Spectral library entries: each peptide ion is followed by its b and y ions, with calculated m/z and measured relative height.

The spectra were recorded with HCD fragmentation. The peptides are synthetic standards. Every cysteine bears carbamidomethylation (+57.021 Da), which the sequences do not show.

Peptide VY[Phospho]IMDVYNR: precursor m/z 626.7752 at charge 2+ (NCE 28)
175.119 <60> y1
289.162 <70> y2
343.105 <999> b2
452.225 <250> y3
456.189 <420> b3
551.294 <290> y4
587.230 <60> b4
666.321 <460> y5
702.257 <80> b5
797.361 <669> y6
801.325 <30> b6
910.445 <949> y7
1153.475 <380> y8

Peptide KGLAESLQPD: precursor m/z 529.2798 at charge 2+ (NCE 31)
134.045 <20> y1
231.098 <999> y2
370.245 <20> b4
499.287 <30> b5
586.320 <50> b6
699.404 <80> b7
827.462 <290> b8

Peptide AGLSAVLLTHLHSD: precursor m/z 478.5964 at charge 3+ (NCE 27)
129.066 <160> b2
134.045 <30> y1
221.077 <110> y2
242.150 <140> b3
304.643 <20> y5++
329.182 <110> b4
355.167 <40> y6++
358.136 <170> y3
411.709 <80> y7++
468.251 <280> y8++
471.220 <100> y4
499.287 <10> b6
517.785 <350> y9++
553.304 <340> y10++
596.820 <999> y11++
608.279 <180> y5
612.372 <10> b7
653.362 <170> y12++
681.872 <310> y13++
709.326 <410> y6
822.410 <370> y7
935.495 <360> y8
1034.563 <80> y9
1105.600 <20> y10
1192.632 <20> y11

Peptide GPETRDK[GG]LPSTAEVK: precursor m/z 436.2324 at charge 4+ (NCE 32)
147.113 <729> y1
155.081 <559> b2
246.181 <999> y2
271.140 <60> b5++
274.158 <80> y5++
284.124 <180> b3
300.151 <110> b7+++
366.200 <200> y7++
375.224 <250> y3
399.207 <110> b10+++
446.261 <789> y4
506.265 <190> b8++
547.309 <579> y5
598.307 <290> b10++
634.341 <470> y6
656.300 <170> b6
731.393 <440> y7
1011.522 <60> b8

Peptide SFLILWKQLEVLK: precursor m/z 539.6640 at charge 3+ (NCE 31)
147.113 <120> y1
235.108 <470> b2
260.197 <100> y2
348.192 <170> b3
359.265 <60> y3
429.276 <80> y7++
461.276 <40> b4
488.308 <50> y4
522.316 <240> y8++
578.858 <460> y9++
601.392 <70> y5
635.400 <450> y10++
691.942 <999> y11++
729.451 <180> y6
765.476 <80> y12++
857.545 <230> y7
1043.625 <180> y8
1156.709 <110> y9

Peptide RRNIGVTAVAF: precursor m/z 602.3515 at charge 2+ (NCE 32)
166.086 <330> y1
237.123 <280> y2
299.183 <10> b5++
313.210 <30> b2
348.717 <40> b6++
399.241 <200> b7++
427.252 <30> b3
434.759 <759> b8++
484.293 <999> b9++
519.812 <699> b10++
540.336 <20> b4
868.511 <140> b8
967.580 <80> b9
1038.617 <30> b10
1047.595 <20> y10

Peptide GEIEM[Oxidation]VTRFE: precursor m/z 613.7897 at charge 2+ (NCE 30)
148.060 <140> y1
187.071 <559> b2
295.129 <430> y2
300.155 <310> b3
399.694 <40> y6++
429.198 <130> b4
451.230 <470> y3
464.216 <150> y7++
466.729 <90> b8++
520.758 <240> y8++
552.278 <939> y4
576.233 <80> b5
651.346 <739> y5
675.302 <50> b6
798.381 <819> y6
927.424 <999> y7
932.451 <290> b8
1040.508 <180> y8
1079.519 <30> b9

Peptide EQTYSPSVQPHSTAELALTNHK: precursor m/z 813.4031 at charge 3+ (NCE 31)
147.113 <100> y1
258.108 <500> b2
284.172 <350> y2
359.156 <290> b3
398.215 <160> y3
499.262 <420> y4
612.346 <140> y5
661.347 <140> y12++
683.383 <190> y6
709.873 <380> y13++
773.902 <60> y14++
796.468 <110> y7
823.436 <80> y15++
866.952 <90> y16++
915.479 <999> y17++
925.510 <60> y8
958.995 <519> y18++
996.547 <110> y9
1040.526 <160> y19++
1091.050 <180> y20++
1097.595 <150> y10
1184.627 <220> y11
1321.686 <90> y12
1418.739 <849> y13
1546.797 <60> y14

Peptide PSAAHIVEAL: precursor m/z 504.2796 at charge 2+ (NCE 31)
132.102 <529> y1
185.092 <80> b2
203.139 <330> y2
232.616 <140> b5++
289.158 <519> b6++
327.166 <40> b4
338.692 <340> b7++
403.214 <729> b8++
438.732 <190> b9++
464.225 <999> b5
577.309 <579> b6
676.378 <240> b7
805.420 <360> b8
876.457 <180> b9
910.499 <60> y9

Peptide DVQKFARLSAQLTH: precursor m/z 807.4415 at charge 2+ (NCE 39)
156.077 <999> y1
215.103 <100> b2
257.124 <270> y2
343.161 <50> b3
370.208 <40> y3
471.256 <20> b4
523.293 <10> b9++
618.325 <40> b5
622.841 <20> b11++
689.362 <20> b6
845.463 <40> b7
996.559 <30> y9
1045.579 <10> b9
1116.616 <60> b10
1143.627 <50> y10
1244.675 <80> b11
1271.722 <30> y11
1357.759 <20> b12
1458.806 <10> b13

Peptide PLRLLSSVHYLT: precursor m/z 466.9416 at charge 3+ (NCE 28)
120.066 <130> y1
233.150 <80> y2
240.668 <20> b4++
297.210 <60> b5++
340.726 <30> b6++
367.245 <10> b3
384.242 <20> b7++
396.213 <10> y3
433.777 <30> b8++
480.329 <30> b4
502.306 <999> b9++
533.272 <10> y4
583.838 <260> b10++
593.413 <20> b5
594.840 <20> y10++
640.380 <50> b11++
651.382 <50> y11++
719.372 <10> y6
767.477 <20> b7
806.404 <20> y7
866.546 <170> b8
1003.605 <10> b9

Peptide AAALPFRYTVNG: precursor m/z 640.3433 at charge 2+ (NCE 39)
143.081 <709> b2
190.082 <110> y2
214.119 <939> b3
327.203 <20> b4
709.363 <30> y6
727.425 <20> b7
856.431 <60> y7
953.484 <999> y8
991.536 <50> b9
1066.568 <60> y9
1090.604 <20> b10
1137.605 <40> y10

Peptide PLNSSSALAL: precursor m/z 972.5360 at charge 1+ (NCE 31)
203.139 <80> y2
211.144 <330> b2
325.187 <999> b3
412.219 <509> b4
499.251 <270> b5
586.283 <250> b6
657.320 <519> b7
770.404 <470> b8
841.441 <260> b9

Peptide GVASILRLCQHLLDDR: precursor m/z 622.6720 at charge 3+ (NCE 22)
290.146 <624> y2
618.338 <125> b11++
674.880 <250> b12++
719.883 <125> y11++
788.935 <999> b14++
819.941 <250> y13++
846.448 <125> b15++
855.459 <500> y14++